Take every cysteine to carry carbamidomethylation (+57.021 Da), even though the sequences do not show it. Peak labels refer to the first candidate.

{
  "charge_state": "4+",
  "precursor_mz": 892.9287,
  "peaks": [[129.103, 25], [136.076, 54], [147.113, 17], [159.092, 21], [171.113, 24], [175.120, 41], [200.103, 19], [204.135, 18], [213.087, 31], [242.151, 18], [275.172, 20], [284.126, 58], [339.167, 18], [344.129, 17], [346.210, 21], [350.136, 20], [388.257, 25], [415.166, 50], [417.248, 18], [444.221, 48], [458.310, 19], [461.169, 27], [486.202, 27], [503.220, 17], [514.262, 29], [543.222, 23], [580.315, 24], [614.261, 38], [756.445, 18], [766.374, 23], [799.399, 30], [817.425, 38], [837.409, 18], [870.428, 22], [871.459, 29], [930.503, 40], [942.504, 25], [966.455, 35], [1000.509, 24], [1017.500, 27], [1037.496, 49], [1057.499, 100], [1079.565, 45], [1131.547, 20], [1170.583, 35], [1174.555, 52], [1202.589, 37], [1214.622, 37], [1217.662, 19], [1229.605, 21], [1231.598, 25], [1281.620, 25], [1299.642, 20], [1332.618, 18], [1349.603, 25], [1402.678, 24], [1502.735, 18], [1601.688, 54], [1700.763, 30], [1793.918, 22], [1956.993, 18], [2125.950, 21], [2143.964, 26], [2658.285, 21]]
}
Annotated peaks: 129.103 [y1-H2O] | 136.076 [imm Y] | 147.113 [y1] | 159.092 [imm W] | 242.151 [int. GLA] | 388.257 [y4] | 817.425 [y8] | 930.503 [y9] | 1217.662 [y12] | 1349.603 [b13] | 1601.688 [b15] | 1700.763 [b16] | 2125.950 [b20-H2O] | 2143.964 [b20]
Peptide call: GGLSGYPSREESEHDVIENSHASTVLGWADGLAK
Estimated confidence: 0.90
Modified residues: none
Calculated mass: 3567.6866 Da
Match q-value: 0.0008
Protein's organism: Streptomyces rimosus
Measured neutral mass: 3567.686 Da

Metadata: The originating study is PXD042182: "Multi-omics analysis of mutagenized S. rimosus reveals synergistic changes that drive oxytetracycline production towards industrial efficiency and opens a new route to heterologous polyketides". Species: Streptomyces rimosus subsp. rimosus. Cleaved with trypsin. Which instrument? Q Exactive HF. Note that fragments of known charge are reported as if singly charged.